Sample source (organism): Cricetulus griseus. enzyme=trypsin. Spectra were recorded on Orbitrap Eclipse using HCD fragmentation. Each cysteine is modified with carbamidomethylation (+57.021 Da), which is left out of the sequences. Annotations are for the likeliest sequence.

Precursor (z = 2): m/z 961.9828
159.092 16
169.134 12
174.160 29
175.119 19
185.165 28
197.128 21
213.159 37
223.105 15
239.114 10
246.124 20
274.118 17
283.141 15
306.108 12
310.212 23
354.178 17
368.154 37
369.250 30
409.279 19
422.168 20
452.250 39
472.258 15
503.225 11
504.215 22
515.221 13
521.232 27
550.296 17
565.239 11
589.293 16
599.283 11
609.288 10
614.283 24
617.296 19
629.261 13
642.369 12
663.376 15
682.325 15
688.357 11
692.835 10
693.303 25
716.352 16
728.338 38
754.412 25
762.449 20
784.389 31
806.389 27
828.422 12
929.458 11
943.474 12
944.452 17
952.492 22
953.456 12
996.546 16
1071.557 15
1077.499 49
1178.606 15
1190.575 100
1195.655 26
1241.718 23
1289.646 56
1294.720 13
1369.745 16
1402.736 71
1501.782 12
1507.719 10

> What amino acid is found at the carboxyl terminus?
Arginine (R).

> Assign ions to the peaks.
- y1, 175.12
- a2, 223.11
- b4, 422.17
- b5-H2O, 503.23
- b5-NH3, 504.22
- b5, 521.23
- y4, 565.24
- b6-NH3, 617.30
- y5, 693.30
- b7-NH3, 716.35
- y6, 806.39
- y15-NH3++, 828.42
- b9-H2O, 943.47
- y8-H2O, 944.45
- parent-NH3++, 953.46
- y9, 1077.50
- y10, 1190.58
- y11, 1289.65
- y12, 1402.74
- y13, 1501.78

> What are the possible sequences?
  SYGNVLVLDGVIQCTER (99%)

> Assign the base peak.
At m/z 1190.575 the ion is y10, which denotes the last 10 residues (LDGVIQCTER), charge 1+.